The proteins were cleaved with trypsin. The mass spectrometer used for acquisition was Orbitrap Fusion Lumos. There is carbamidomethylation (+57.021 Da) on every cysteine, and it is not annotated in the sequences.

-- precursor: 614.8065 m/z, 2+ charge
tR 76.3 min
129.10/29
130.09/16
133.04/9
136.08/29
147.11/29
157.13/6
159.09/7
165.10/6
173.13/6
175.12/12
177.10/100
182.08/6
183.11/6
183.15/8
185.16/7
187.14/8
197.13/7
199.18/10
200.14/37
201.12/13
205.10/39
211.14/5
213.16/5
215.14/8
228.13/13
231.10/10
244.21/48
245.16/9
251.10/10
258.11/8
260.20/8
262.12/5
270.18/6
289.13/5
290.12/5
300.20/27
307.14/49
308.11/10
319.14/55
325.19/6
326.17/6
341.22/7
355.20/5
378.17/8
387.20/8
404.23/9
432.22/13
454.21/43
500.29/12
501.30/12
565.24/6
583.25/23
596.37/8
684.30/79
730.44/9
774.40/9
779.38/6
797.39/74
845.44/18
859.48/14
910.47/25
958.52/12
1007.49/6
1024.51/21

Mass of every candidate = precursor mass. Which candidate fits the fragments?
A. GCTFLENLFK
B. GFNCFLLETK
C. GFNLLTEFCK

GFNLLTEFCK, option C.

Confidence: 0.99
What each peak is:
  147.11 y1 +K
  307.14 y2 +C
  454.21 y3 +F
  583.25 y4 +E
  684.30 y5 +T
  797.39 y6 +L
  910.47 y7 +L
  1024.51 y8 +N
  205.10 b2 +GF
  319.14 b3 +N
  432.22 b4 +L
  129.10 y1-H2O
  130.09 y1-NH3
  289.13 y2-H2O
  290.12 y2-NH3
  565.24 y4-H2O
  779.38 y6-H2O
  1007.49 y8-NH3
  177.10 a2
  404.23 a4
  187.14 int. LT-CO
  197.13 int. LT-H2O
  200.14 int. NL-CO
  215.14 int. LT
  228.13 int. NL
  231.10 int. TE
  262.12 int. FN
  308.11 int. FC
  341.22 int. NLL
  378.17 int. TEF
  133.04 imm. C(cam)